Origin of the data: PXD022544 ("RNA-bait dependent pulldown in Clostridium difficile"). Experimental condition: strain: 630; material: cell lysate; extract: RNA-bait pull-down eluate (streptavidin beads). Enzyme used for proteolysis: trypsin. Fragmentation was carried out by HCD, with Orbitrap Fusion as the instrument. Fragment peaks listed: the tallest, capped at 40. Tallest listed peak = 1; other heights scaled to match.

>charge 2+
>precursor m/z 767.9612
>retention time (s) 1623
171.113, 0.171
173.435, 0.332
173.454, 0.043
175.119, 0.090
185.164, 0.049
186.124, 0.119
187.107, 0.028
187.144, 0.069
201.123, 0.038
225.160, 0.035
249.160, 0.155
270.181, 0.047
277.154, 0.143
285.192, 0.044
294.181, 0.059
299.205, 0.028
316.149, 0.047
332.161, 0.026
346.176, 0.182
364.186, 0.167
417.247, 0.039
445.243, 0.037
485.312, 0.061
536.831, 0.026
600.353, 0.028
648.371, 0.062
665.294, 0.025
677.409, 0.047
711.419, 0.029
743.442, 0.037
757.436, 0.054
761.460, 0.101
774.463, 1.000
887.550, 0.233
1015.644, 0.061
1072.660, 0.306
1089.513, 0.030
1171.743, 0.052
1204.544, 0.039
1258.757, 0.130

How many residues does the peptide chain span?
Peptide length = 14 residues.

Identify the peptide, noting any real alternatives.
1. LYSVGKIPGGFLKR (secure, 99%)

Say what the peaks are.
175.12 (y1), 186.12 (int(GK)), 187.11 (int(SV)), 249.16 (a2), 277.15 (b2), 285.19 (int(VGK)), 299.21 (int(GKI)), 346.18 (b3-H2O), 364.19 (b3), 445.24 (b4-H2O), 536.83 (y10++), 600.35 (int(PGGFLK)), 648.37 (b6), 677.41 (y6), 711.42 (y13++), 743.44 (b7-H2O), 757.44 (y7-NH3), 761.46 (b7), 774.46 (y7), 887.55 (y8), 1015.64 (y9), 1072.66 (y10), 1171.74 (y11), 1258.76 (y12)

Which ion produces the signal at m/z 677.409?
At m/z 677.409: y6, corresponding to the last 6 residues (GGFLKR), charge 1+.

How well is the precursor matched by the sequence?
The theoretical value, m/z 767.9588, yields a relative error of +3.1 ppm.

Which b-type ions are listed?
b2, b3, b6 and b7.